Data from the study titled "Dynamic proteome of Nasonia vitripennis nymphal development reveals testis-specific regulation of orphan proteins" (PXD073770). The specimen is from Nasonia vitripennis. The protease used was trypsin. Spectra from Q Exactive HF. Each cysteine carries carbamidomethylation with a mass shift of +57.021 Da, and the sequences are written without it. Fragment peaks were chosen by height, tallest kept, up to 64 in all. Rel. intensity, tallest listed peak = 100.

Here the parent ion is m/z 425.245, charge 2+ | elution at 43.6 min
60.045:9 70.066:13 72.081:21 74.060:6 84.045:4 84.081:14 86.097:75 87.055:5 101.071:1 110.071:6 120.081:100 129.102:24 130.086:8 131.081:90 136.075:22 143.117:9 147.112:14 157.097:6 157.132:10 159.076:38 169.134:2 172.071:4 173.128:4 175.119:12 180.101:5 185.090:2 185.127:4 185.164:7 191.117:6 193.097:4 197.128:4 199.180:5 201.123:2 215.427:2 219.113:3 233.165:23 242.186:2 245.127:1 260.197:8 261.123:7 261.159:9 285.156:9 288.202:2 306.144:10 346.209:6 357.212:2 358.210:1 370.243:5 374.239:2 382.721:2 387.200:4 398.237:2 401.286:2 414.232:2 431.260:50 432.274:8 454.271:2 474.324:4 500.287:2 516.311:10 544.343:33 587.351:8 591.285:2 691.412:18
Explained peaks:
y1 +K 147.112
y2 +I 260.197
y3 +N 374.239
y4 +G 431.260
y5 +L 544.343
y6 +F 691.412
y6++ 346.209
b2 +SA 159.076
b3 +F 306.144
y1-H2O 129.102
y1-NH3 130.086
y2-H2O 242.186
y3-NH3 357.212
y4-NH3 414.232
a1 60.045
a2 131.081
internal GN 172.071
internal AF-CO 191.117
internal AF 219.113
internal FL-CO 233.165
internal FL 261.159
internal LGN 285.156
internal LGNI 398.237
K-NH3 immonium 84.081
L/I immonium 86.097
N immonium 87.055
F immonium 120.081
Assignment: SAFLGNIK (very high)
Modifications: none
Formula: C39H64N10O11
Calculated monoisotopic mass: 848.4756 Da
Share of listed intensity explained: 73%
Bond coverage: 6 of 7
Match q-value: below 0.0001